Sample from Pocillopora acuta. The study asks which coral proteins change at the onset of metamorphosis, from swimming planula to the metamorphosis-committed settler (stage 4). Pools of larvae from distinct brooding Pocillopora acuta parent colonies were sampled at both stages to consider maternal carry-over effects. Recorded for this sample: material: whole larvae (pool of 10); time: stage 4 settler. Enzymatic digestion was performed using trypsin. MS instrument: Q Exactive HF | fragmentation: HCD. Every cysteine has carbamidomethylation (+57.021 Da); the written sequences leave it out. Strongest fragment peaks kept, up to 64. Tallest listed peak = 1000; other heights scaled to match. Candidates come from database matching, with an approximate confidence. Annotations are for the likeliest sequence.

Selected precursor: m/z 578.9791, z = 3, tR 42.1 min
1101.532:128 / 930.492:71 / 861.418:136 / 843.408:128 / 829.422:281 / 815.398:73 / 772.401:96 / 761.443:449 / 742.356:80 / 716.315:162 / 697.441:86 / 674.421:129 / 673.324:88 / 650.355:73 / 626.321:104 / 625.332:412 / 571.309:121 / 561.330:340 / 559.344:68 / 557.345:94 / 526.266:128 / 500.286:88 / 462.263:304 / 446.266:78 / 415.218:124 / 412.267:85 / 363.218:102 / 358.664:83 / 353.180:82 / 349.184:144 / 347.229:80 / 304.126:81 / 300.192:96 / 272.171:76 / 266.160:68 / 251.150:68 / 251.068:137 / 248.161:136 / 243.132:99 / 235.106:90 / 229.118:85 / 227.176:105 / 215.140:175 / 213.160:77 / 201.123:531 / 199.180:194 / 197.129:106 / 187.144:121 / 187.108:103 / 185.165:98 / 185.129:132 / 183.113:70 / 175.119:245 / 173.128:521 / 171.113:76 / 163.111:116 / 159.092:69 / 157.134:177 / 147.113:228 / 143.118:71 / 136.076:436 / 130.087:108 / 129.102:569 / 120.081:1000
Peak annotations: y1 +K = 147.113, y2 +T = 248.161, y3 +V = 347.229, y4 +D = 462.263, y5 +V = 561.330, y6 +I = 674.421, y7 +S = 761.443, b4 = 526.266, b5 +F = 673.324, b7 +ST = 861.418, y1-H2O = 129.102, y1-NH3 = 130.087, b6-H2O = 742.356, b7-H2O = 843.408, internal SIVD = 415.218, imm(F) = 120.081, imm(Y) = 136.076
What it could be:
  KYSFFSTLSIVDVTK [90%]
Mods: none
Error: -4.9 ppm
Matched intensity: 42%
Backbone bonds with an ion: 10 of 14
Order not shown by the fragments: K1-F4, S6-T7
Likely also present: SLVFSVSGQGFYLSSR (3+), giving y1 = 175.119, b2 = 201.123, b3 = 300.192, y3 = 349.184, y5 = 625.332, y6 = 772.401, y7 = 829.422, y10 = 1101.532